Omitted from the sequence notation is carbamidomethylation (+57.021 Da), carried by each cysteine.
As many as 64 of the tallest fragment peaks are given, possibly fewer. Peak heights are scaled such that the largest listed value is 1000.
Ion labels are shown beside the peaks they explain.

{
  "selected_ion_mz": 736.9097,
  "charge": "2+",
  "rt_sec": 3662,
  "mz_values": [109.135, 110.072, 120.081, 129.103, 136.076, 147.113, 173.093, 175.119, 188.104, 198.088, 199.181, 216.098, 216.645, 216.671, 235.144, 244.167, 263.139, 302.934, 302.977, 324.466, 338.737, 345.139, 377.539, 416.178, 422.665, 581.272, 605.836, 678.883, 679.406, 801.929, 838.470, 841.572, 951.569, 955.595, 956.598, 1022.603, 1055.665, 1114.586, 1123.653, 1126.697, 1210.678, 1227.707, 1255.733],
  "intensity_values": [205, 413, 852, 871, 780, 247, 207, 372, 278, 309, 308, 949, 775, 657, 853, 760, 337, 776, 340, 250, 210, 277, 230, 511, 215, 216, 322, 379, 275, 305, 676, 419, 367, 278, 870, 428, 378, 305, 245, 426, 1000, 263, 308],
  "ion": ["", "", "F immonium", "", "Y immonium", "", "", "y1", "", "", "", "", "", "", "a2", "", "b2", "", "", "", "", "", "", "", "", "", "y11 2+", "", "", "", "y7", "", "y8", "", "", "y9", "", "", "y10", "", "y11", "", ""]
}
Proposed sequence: VYSTALSSFLTKR
How sure: 0.99
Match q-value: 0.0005; Protein: Myb-binding protein 1A (MYBBP1A, Q9BQG0); Protein positions: 977-989; Species: Homo sapiens; Observed mass: 1471.805 Da

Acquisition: The sample was obtained from Homo sapiens. The peptides result from digestion with trypsin. Spectra were acquired by HCD fragmentation; the instrument was Q Exactive HF.